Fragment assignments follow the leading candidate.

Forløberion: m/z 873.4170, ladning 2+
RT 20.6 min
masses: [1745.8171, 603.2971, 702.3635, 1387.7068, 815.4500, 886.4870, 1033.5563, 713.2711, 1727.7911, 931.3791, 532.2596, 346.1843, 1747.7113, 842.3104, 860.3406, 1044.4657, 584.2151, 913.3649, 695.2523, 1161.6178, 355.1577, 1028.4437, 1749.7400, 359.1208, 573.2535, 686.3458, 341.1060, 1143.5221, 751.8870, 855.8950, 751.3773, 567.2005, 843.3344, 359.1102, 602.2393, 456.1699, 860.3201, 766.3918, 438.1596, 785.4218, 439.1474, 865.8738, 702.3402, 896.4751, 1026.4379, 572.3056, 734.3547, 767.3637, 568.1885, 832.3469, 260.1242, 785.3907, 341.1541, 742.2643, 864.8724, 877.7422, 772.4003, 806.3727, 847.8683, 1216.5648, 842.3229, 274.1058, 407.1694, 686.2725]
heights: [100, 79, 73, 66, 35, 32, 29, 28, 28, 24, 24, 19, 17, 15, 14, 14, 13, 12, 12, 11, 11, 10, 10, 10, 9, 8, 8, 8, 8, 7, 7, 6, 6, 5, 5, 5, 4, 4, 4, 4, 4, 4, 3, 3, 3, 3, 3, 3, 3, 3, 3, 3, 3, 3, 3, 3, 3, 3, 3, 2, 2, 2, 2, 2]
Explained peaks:
- 346.1843: y3
- 532.2596: y4
- 603.2971: y5
- 702.3635: y6
- 815.4500: y7
- 886.4870: y8
- 1033.5563: y9
- 1161.6178: y10
- 1387.7068: y12
- 751.3773: y13^2+
- 359.1208: b3
- 456.1699: b4
- 713.2711: b6
- 860.3406: b7
- 931.3791: b8
- 1044.4657: b9
- 1143.5221: b10
- 341.1060: b3-H2O
- 438.1596: b4-H2O
- 439.1474: b4-NH3
- 567.2005: b5-H2O
- 568.1885: b5-NH3
- 695.2523: b6-H2O
- 842.3229: b7-H2O
- 913.3649: b8-H2O
- 1026.4379: b9-H2O
- 832.3469: a7
- 1745.8171: parent
- 355.1577: int. PEQ
- 686.3458: int. PEQFAI
Putative peptide: EDNPEQFAIVAWNGR
Certainty: 0.99
Modifications: none
Error: +1.5 ppm
Bonds covered: 11 of 14
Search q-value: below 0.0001
Protein: Inositol-1-monophosphatase (Amuc_1242, B2URI2)
Protein's organism: Akkermansia muciniphila
Observed mass: 1744.819 Da

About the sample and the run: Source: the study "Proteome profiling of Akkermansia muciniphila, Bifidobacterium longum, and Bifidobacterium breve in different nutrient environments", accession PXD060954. In terms of species, the sample is from Akkermansia muciniphila ATCC BAA-835. Sample details: strain: ATCC BAA-835; treatment: monoculture; medium: BHI base medium; material: cell pellet; time: 24 h. Protease used: trypsin. The spectra were recorded on timsTOF Pro.